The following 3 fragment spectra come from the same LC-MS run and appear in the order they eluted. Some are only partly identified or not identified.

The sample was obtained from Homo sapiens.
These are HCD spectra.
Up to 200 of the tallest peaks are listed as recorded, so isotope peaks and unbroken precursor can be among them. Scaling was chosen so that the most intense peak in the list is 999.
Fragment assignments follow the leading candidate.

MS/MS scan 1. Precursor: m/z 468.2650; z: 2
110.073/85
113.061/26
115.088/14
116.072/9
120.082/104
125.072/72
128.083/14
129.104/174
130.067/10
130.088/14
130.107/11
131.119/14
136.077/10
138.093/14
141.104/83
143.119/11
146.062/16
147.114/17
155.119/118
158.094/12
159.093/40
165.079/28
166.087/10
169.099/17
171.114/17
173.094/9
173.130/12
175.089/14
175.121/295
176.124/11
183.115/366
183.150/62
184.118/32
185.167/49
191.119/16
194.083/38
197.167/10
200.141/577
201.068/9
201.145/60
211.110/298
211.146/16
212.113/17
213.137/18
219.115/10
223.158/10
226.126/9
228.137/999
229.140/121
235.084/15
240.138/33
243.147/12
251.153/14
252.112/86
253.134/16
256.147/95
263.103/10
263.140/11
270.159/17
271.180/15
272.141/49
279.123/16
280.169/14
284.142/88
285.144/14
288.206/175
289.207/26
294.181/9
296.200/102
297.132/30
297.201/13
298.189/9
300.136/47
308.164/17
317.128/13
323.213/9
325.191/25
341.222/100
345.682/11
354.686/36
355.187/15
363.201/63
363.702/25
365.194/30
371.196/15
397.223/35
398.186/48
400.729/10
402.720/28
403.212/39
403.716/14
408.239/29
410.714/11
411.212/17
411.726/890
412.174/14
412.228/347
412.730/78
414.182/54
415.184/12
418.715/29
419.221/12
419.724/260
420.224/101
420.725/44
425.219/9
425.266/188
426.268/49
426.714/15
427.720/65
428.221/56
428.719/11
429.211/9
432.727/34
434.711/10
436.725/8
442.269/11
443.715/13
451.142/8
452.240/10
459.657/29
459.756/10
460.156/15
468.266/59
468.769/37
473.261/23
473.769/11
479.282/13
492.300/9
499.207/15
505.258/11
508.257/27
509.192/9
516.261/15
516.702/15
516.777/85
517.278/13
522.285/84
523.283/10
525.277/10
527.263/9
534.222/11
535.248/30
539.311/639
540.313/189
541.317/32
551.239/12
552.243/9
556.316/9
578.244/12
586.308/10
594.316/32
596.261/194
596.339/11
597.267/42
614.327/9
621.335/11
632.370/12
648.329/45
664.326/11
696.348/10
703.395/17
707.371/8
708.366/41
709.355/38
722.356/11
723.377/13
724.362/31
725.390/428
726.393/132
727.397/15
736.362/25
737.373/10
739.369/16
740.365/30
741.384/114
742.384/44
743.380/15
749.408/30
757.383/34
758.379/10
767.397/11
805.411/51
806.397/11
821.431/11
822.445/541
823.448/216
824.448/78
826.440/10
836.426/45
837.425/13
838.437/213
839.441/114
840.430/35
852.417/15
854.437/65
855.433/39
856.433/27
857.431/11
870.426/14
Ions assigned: 175.12 -> y1+ +R, 288.21 -> y2+ +I, 425.27 -> y3+ +H, 539.31 -> y4+ +N, 270.16 -> y4++, 725.39 -> y5+ +W, 363.20 -> y5++, 822.45 -> y6+ +P, 411.73 -> y6++, 211.15 -> b2+ +IP, 397.22 -> b3+ +W, 648.33 -> b5+ +NH, 158.09 -> y1-NH3+, 271.18 -> y2-NH3+, 408.24 -> y3-NH3+, 522.29 -> y4-NH3+, 708.37 -> y5-NH3+, 354.69 -> y5-NH3++, 805.41 -> y6-NH3+, 403.21 -> y6-NH3++, 183.15 -> a2+, 459.76 -> p-NH3++, 468.27 -> p++, 223.16 -> internal HI-CO, 251.15 -> internal HI, 252.11 -> internal NH, 256.15 -> internal PW-CO, 284.14 -> internal PW, 365.19 -> internal NHI, 398.19 -> internal PWN, 535.25 -> internal PWNH, 110.07 -> imm H, 159.09 -> imm W, 176.12 -> y1+ iso1, 285.14 -> internal PW iso1, 289.21 -> y2+ iso1, 355.19 -> y5-NH3++ iso1, 363.70 -> y5++ iso1, 403.72 -> y6-NH3++ iso1, 412.23 -> y6++ iso1, 412.73 -> y6++ iso2, 426.27 -> y3+ iso1, 468.77 -> p++ iso1, 523.28 -> y4-NH3+ iso1, 540.31 -> y4+ iso1, 541.32 -> y4+ iso2, 726.39 -> y5+ iso1, 727.40 -> y5+ iso2, 823.45 -> y6+ iso1, 824.45 -> y6+ iso2
Candidate: IPWNHIR
How sure: 90%
Chemical formula: C44H66N14O9 | Calculated mass: 934.5137 Da | Observed mass: 934.515 Da

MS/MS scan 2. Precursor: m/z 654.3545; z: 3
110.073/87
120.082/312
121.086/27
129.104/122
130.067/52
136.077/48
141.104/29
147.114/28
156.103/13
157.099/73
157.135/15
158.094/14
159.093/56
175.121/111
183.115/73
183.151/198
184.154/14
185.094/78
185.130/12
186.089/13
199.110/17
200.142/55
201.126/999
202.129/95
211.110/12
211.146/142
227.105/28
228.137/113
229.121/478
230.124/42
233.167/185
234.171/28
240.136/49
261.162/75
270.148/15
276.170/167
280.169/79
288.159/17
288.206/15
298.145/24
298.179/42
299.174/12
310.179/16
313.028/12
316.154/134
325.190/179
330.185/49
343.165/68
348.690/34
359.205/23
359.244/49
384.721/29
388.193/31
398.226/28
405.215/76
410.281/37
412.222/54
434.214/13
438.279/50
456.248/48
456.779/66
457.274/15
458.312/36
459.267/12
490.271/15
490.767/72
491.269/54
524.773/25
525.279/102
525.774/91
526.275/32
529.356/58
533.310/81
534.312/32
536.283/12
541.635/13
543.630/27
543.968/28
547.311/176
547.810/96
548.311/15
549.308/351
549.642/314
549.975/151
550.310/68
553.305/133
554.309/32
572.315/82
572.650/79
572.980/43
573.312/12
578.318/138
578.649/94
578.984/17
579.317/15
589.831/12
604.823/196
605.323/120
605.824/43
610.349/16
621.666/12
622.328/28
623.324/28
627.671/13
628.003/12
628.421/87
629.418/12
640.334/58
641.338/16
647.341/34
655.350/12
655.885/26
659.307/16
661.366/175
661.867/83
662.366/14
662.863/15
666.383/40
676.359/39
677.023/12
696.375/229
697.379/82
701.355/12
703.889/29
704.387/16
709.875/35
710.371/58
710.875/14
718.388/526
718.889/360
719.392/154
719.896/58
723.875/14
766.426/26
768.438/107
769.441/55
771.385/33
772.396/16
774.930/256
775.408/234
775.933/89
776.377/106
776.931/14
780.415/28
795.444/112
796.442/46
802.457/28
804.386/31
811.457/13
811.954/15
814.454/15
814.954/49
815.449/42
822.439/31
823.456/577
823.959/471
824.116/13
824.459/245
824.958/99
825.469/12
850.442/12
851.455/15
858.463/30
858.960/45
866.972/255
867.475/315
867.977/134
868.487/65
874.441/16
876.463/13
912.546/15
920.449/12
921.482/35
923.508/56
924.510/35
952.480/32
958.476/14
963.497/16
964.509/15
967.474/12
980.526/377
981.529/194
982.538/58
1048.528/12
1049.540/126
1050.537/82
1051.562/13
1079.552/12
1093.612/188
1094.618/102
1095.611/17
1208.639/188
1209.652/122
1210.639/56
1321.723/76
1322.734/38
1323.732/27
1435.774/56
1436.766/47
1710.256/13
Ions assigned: 175.12 -> y1+ +R, 276.17 -> y2+ +T, 405.22 -> y3+ +E, 533.31 -> y4+ +K, 696.38 -> y5+ +Y, 348.69 -> y5++, 795.44 -> y6+ +V, 398.23 -> y6++, 923.51 -> y7+ +Q, 980.53 -> y8+ +G, 490.77 -> y8++, 1093.61 -> y9+ +I, 547.31 -> y9++, 1208.64 -> y10+ +D, 604.82 -> y10++, 1321.72 -> y11+ +L, 661.37 -> y11++, 1435.77 -> y12+ +N, 718.39 -> y12++, 774.93 -> y13++ +L, 823.46 -> y14++ +P, 549.31 -> y14+++, 866.97 -> y15++ +S, 578.32 -> y15+++, 229.12 -> b2+ +DL, 316.15 -> b3+ +S, 640.33 -> b6+ +PLN, 158.09 -> y1-NH3+, 963.50 -> y8-NH3+, 709.88 -> y12-NH3++, 814.45 -> y14-H2O++, 858.46 -> y15-NH3++, 211.11 -> b2-H2O+, 298.15 -> b3-H2O+, 622.33 -> b6-H2O+, 850.44 -> b8-H2O+, 201.13 -> a2+, 288.16 -> a3+, 157.10 -> internal SP-CO, 183.15 -> internal PL-CO, 185.09 -> internal SP, 186.09 -> internal GQ, 200.14 -> internal LN-CO, 211.15 -> internal PL, 228.14 -> internal LN, 280.17 -> internal LSP-H2O, 298.18 -> internal LSP, 299.17 -> internal IGQ, 325.19 -> internal PLN, 343.17 -> internal NLD, 412.22 -> internal SPLN, 438.28 -> internal PLNL, 456.25 -> internal LNLD, 553.31 -> internal PLNLD, 136.08 -> imm Y, 184.15 -> internal PL-CO iso1, 202.13 -> a2+ iso1, 230.12 -> b2+ iso1, 491.27 -> y8++ iso1, 534.31 -> y4+ iso1, 547.81 -> y9++ iso1, 548.31 -> y9++ iso2, 549.64 -> y14+++ iso1, 549.98 -> y14+++ iso2, 550.31 -> y14+++ iso3, 554.31 -> internal PLNLD iso1, 578.65 -> y15+++ iso1, 578.98 -> y15+++ iso2, 579.32 -> y15+++ iso3, 605.32 -> y10++ iso1, 605.82 -> y10++ iso2, 641.34 -> b6+ iso1, 661.87 -> y11++ iso1, 662.37 -> y11++ iso2, 662.86 -> y11++ iso3, 697.38 -> y5+ iso1, 710.37 -> y12-NH3++ iso1, 710.88 -> y12-NH3++ iso2, 718.89 -> y12++ iso1, 719.39 -> y12++ iso2, 719.90 -> y12++ iso3, 796.44 -> y6+ iso1, 823.96 -> y14++ iso1, 824.46 -> y14++ iso2, 824.96 -> y14++ iso3, 858.96 -> y15-NH3++ iso1, 867.48 -> y15++ iso1, 867.98 -> y15++ iso2, 924.51 -> y7+ iso1, 964.51 -> y8-NH3+ iso1, 981.53 -> y8+ iso1, 982.54 -> y8+ iso2, 1094.62 -> y9+ iso1, 1209.65 -> y10+ iso1, 1322.73 -> y11+ iso1, 1323.73 -> y11+ iso2, 1436.77 -> y12+ iso1
Candidate: DLSPLNLDIGQVYKETR
How sure: 99%
Chemical formula: C86H141N23O29 | Calculated mass: 1960.0266 Da | Observed mass: 1960.042 Da

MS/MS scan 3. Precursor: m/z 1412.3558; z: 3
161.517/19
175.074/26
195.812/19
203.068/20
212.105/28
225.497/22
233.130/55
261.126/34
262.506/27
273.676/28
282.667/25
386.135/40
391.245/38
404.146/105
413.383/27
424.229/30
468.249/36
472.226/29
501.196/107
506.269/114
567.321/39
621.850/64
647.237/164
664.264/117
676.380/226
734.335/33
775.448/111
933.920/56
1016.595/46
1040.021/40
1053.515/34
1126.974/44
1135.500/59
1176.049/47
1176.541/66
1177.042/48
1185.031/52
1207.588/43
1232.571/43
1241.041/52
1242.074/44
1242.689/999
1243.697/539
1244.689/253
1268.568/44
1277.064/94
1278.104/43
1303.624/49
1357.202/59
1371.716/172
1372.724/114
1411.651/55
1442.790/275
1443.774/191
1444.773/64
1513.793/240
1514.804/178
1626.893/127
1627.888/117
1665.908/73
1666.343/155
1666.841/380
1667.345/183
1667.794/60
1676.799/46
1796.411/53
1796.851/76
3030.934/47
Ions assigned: 391.25 -> y3+ +IMK, 506.27 -> y4+ +D, 676.38 -> y6+ +GI, 775.45 -> y7+ +V, 1016.60 -> y9+ +LQ, 1242.69 -> y11+ +PE, 621.85 -> y11++, 1371.72 -> y12+ +E, 1442.79 -> y13+ +A, 1513.79 -> y14+ +A, 1626.89 -> y15+ +L, 261.13 -> y2-NH3+, 175.07 -> internal SS, 203.07 -> internal DS, 212.11 -> internal NP, 404.15 -> internal DSSN, 468.25 -> internal PELQ, 472.23 -> internal NPYP, 567.32 -> internal PELQV, 734.34 -> internal PNFNFN, 1243.70 -> y11+ iso1, 1372.72 -> y12+ iso1, 1514.80 -> y14+ iso1, 1627.89 -> y15+ iso1
Candidate: (ac)-AKDSSNPYPNFNFNISHQGDYAVLAAEPELQVGIDIMK
How sure: 50%
Could also be: AK(ac)DSSNPYPNFNFNISHQGDYAVLAAEPELQVGIDIMK, probability 10%; none of these, probability 40%
Same sequence; the site is what is uncertain.
Observed mass: 4234.046 Da